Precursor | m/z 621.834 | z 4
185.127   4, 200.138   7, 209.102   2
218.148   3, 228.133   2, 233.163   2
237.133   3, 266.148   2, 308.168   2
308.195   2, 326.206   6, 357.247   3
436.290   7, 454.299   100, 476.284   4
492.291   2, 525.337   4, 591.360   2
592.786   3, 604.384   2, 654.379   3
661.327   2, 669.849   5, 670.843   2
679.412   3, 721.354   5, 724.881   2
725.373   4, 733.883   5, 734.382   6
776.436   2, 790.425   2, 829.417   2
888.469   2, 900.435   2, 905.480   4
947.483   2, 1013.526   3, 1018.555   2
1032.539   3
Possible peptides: unidentified

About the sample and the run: organism=Homo sapiens. The sample: strain: HepG2; material: cell lysate; genotype: stable expression of FLAG-tagged CAD; treatment: pull-down with bait FLAG-CAD; extract: anti-FLAG M2 affinity purification, on-bead tryptic digest. The protein sample was treated with trypsin for digestion. MS instrument: Q Exactive | fragmentation: HCD.